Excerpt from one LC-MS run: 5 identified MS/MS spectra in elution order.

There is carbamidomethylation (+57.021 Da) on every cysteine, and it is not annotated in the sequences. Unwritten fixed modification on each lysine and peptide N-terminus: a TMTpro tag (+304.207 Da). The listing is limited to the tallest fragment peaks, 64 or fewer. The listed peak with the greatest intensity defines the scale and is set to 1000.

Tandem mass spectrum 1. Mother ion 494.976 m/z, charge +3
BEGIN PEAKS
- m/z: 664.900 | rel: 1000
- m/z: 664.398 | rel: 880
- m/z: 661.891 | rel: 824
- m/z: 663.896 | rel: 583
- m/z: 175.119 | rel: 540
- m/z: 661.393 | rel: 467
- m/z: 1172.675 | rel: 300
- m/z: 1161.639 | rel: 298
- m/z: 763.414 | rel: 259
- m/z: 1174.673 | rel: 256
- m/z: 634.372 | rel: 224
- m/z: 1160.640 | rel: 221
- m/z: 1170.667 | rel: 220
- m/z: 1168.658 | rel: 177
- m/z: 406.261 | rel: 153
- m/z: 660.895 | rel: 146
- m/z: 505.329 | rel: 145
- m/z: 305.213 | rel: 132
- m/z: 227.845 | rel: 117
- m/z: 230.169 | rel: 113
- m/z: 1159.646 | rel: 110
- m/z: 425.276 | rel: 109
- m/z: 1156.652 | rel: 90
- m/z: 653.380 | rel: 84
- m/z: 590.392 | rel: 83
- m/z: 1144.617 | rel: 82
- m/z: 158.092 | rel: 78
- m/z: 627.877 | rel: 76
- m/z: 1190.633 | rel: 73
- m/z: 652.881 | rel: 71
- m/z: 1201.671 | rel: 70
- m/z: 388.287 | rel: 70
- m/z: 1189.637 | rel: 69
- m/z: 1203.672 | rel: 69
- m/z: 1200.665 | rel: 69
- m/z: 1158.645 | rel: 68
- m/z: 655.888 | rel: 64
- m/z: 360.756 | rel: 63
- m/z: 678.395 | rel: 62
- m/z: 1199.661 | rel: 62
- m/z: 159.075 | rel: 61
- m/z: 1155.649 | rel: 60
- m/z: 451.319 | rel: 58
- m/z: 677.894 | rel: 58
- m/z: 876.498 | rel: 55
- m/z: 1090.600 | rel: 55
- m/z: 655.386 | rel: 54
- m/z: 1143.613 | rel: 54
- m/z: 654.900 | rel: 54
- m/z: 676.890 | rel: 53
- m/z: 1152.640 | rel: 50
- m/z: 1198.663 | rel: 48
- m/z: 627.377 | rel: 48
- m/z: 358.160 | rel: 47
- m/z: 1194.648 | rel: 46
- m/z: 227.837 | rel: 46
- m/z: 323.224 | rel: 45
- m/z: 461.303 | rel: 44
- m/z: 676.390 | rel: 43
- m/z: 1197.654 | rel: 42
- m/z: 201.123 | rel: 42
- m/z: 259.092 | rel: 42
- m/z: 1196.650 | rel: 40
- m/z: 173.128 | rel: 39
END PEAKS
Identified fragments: 175.119 y1; 360.756 y3++; 425.276 y4++; 406.261 b1; 505.329 b2; 634.372 b3; 763.414 b4; 876.498 b5; 654.900 b6++; 158.092 y1-NH3; 590.392 y2-NH3; 305.213 tag ion
Sequences that fit:
1. TVEEIKR [95%]
Calculated monoisotopic mass: 1481.9063 Da; Intensity explained: 19%; Backbone bonds with an ion: 6 of 6; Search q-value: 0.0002

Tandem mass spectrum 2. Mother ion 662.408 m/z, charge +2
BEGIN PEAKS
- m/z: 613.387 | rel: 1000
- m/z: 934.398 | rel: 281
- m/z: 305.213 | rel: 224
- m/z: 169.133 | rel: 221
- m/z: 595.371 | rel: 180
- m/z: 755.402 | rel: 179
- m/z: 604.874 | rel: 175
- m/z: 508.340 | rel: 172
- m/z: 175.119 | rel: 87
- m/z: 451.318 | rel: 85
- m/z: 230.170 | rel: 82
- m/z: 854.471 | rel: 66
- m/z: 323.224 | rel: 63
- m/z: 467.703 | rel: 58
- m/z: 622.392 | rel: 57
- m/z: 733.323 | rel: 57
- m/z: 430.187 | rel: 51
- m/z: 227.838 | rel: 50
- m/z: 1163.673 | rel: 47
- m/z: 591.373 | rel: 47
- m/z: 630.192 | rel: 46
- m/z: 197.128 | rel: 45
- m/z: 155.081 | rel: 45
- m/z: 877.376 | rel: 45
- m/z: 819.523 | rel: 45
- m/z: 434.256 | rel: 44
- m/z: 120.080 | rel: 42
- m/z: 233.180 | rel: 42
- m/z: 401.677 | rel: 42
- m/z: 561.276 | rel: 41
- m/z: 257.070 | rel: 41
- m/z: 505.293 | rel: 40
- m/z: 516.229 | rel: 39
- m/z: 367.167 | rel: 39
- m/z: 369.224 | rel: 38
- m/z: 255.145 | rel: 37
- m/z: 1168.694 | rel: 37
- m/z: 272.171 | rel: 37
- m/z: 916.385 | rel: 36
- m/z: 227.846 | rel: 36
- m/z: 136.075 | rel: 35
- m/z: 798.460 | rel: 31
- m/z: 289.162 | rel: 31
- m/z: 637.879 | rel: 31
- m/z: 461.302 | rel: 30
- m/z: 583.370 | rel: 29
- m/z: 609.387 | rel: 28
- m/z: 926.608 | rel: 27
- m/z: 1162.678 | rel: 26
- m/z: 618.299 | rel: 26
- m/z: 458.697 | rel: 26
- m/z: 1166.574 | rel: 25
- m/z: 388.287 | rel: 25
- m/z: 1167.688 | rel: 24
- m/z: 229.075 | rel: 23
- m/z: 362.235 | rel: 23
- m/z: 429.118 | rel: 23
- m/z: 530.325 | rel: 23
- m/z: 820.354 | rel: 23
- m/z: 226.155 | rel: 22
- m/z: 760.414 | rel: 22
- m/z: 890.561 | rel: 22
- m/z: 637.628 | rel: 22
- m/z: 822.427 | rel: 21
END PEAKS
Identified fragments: 451.318 y1; 508.340 y2; 609.387 y3; 819.523 y5; 890.561 y6; 434.256 b1; 505.293 b2; 591.373 y3-H2O; 798.460 b5-H2O; 305.213 tag ion
Sequences that fit:
1. EAPLTGK [90%]
Calculated monoisotopic mass: 1322.8055 Da; Intensity explained: 16%; Backbone bonds with an ion: 5 of 6; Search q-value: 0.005

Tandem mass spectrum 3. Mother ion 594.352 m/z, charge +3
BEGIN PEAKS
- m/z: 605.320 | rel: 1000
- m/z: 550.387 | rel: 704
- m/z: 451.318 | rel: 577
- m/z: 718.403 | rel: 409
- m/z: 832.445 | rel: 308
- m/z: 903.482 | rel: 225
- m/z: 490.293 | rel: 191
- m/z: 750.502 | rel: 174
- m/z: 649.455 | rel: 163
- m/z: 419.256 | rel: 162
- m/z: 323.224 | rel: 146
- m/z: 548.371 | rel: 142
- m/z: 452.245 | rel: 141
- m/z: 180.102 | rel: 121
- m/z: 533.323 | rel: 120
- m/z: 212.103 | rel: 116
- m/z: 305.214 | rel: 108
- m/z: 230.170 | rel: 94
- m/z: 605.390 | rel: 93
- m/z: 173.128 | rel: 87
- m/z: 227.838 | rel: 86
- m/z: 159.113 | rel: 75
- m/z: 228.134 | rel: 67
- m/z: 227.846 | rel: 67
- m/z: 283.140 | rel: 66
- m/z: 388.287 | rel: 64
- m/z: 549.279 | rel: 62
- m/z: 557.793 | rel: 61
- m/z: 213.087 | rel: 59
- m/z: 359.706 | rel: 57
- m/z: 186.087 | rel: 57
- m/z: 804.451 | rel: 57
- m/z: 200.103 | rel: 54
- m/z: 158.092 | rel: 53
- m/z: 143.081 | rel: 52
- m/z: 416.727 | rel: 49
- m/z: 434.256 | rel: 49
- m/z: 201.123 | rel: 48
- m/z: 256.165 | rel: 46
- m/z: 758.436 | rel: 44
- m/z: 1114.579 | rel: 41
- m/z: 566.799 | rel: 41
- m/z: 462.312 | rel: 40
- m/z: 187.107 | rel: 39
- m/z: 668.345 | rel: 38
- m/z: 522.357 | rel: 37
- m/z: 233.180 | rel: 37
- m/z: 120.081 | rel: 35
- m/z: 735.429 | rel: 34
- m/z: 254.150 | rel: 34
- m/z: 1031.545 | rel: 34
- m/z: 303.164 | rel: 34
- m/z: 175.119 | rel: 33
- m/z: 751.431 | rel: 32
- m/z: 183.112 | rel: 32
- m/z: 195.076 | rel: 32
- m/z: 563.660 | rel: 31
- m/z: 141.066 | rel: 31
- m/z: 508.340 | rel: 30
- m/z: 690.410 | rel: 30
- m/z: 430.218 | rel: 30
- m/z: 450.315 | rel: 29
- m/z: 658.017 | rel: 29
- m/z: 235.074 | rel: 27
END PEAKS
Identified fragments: 451.318 y1; 550.387 y2; 649.455 y3; 750.502 y4; 419.256 b1; 490.293 b2; 605.320 b3; 718.403 b4; 832.445 b5; 903.482 b6; 1031.545 b7; 1114.579 b8-H2O; 690.410 a4; 804.451 a5; 158.092 int(NA-CO); 173.128 int(TV-CO); 183.112 int(TV-H2O); 186.087 int(NA); 200.103 int(AQ); 201.123 int(TV); 228.134 int(LN); 305.214 tag ion
Sequences that fit:
1. NADLNAQTVVK [99%]
Calculated monoisotopic mass: 1780.0340 Da; Intensity explained: 65%; Backbone bonds with an ion: 10 of 10; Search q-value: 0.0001

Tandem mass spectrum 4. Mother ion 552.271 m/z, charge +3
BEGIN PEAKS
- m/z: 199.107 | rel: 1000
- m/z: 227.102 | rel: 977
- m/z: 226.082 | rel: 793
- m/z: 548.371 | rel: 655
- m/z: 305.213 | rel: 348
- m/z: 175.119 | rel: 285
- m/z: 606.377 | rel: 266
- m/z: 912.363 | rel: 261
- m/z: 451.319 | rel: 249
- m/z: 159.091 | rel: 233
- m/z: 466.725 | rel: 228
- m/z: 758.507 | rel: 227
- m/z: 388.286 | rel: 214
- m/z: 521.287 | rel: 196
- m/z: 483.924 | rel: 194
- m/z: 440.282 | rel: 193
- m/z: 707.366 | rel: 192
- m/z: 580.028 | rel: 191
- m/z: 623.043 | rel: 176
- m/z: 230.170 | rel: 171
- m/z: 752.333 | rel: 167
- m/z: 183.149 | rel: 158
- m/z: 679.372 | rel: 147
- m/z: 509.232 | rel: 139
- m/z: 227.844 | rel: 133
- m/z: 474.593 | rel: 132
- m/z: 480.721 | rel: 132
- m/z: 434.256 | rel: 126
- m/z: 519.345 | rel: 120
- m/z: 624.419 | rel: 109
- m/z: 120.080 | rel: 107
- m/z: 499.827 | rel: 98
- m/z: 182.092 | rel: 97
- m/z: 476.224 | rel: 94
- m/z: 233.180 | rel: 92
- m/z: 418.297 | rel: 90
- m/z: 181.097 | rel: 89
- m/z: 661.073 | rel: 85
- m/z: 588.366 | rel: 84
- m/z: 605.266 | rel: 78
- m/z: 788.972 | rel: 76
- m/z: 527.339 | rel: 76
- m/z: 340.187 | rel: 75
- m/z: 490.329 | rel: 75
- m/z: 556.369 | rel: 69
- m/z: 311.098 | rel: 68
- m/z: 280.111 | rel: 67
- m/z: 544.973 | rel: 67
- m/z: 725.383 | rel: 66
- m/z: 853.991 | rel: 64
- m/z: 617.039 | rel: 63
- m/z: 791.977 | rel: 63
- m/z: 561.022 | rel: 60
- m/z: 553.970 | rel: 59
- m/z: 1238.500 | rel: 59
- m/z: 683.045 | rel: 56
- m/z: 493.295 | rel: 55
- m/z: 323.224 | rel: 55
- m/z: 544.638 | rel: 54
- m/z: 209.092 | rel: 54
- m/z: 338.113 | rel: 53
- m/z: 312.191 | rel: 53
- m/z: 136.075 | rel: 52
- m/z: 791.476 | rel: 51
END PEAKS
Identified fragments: 175.119 y1; 476.224 y3; 605.266 y4; 752.333 y5; 912.363 y6; 418.297 b1; 519.345 b2; 606.377 b3; 588.366 b3-H2O; 120.080 imm F; 159.091 imm W; 305.213 tag ion
Sequences that fit:
1. LTSHCFEWDR [99%]
Calculated monoisotopic mass: 1653.7894 Da; Intensity explained: 20%; Backbone bonds with an ion: 8 of 9; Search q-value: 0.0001

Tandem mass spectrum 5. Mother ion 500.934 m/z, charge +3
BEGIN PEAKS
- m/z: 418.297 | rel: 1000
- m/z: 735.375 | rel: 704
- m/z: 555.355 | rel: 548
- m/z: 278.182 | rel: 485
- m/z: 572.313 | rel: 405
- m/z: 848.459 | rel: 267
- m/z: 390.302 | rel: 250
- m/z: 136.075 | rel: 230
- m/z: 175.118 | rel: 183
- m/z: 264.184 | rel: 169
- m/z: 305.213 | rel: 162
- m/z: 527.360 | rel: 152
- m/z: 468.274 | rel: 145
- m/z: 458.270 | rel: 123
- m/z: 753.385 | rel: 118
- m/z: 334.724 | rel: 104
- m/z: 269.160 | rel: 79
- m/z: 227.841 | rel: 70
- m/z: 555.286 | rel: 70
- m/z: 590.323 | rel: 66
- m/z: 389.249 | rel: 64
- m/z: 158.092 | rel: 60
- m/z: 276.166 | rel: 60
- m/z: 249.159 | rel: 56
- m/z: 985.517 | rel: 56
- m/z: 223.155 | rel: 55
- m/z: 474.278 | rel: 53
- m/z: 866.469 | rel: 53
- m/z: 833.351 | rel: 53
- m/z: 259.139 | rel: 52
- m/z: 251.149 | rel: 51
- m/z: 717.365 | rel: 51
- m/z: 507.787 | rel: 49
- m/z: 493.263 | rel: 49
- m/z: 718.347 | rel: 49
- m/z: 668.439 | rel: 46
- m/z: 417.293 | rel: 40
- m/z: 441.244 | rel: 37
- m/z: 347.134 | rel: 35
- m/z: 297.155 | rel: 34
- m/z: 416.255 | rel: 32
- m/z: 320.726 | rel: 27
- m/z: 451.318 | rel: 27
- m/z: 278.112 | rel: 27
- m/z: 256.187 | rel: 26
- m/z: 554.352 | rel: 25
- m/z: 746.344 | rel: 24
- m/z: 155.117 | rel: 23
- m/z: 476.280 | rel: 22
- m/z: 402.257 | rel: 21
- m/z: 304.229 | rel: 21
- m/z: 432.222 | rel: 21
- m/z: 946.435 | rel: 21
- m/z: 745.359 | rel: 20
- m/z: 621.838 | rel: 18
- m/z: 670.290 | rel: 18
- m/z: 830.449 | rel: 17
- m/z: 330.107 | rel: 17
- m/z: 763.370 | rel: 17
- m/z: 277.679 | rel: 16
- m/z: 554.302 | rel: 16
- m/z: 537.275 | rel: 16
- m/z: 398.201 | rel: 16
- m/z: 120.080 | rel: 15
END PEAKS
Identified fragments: 175.118 y1; 276.166 y2; 389.249 y3; 670.290 y5; 833.351 y6; 946.435 y7; 418.297 b1; 555.355 b2; 278.182 b2++; 668.439 b3; 334.724 b3++; 416.255 b4++; 158.092 y1-NH3; 259.139 y2-NH3; 458.270 y4-H3PO4; 572.313 y5-H3PO4; 735.375 y6-H3PO4; 848.459 y7-H3PO4; 985.517 y8-H3PO4; 493.263 y8-H3PO4++; 507.787 b6-H3PO4++; 390.302 a1; 527.360 a2; 468.274 parent-H3PO4+++; 223.155 int(HL-CO); 251.149 int(HL); 278.112 int(YN); 136.075 imm Y; 305.213 tag ion
Sequences that fit:
1. LHLYNS[+79.9663]LTR [99%]
Calculated monoisotopic mass: 1499.7822 Da; Intensity explained: 80%; Backbone bonds with an ion: 7 of 8; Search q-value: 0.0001

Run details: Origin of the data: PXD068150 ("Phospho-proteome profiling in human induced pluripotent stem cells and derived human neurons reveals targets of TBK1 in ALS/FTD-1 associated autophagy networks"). Sample species: Homo sapiens. The study identifies TBK1 phosphorylation targets linked to ALS/FTD by comparing isogenic induced pluripotent stem cell lines with different TBK1 genotypes, both as proliferating stem cells and as induced excitatory neurons. Samples were multiplexed with TMTpro 18-plex labels and analysed by phosphoproteomics normalised to protein abundance. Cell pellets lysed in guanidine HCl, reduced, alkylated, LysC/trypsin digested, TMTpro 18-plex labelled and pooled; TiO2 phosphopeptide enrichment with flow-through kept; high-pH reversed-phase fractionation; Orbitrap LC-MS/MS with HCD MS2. Conditions of this sample: method: TMTpro 18-plex, Orbitrap HCD MS2. Proteolysis: trypsin. MS2 fragmentation method: HCD.